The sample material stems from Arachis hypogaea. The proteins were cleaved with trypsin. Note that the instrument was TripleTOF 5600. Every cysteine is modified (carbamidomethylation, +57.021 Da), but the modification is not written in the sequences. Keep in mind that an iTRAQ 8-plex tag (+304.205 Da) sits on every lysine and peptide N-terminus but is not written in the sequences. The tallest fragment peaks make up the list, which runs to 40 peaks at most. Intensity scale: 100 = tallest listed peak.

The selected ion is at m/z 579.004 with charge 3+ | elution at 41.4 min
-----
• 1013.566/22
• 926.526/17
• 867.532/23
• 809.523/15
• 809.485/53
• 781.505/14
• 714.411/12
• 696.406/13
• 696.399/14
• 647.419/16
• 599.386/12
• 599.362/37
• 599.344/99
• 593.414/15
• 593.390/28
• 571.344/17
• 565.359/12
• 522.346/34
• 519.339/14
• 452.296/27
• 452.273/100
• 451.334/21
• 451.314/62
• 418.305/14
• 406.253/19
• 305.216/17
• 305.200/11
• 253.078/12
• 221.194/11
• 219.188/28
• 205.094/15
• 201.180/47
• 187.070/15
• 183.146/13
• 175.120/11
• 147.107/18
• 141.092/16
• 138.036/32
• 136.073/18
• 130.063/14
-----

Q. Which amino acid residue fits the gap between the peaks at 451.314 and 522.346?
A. The two peaks differ by 71.032; this matches alanine (A), residue mass 71.037.

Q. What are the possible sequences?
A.
- FFPIFGEAAK | 0.99

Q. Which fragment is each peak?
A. [(187.070, "internal GE"), (205.094, "internal FG"), (451.314, "y1"), (452.273, "b1"), (522.346, "y2"), (571.344, "a2"), (593.390, "y3"), (599.344, "b2"), (696.399, "b3"), (809.485, "b4"), (926.526, "y6"), (1013.566, "b6")]

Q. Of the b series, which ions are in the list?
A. b1, b2, b3, b4 and b6.

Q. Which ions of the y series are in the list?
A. y1, y2, y3 and y6.

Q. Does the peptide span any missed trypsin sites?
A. No missed sites.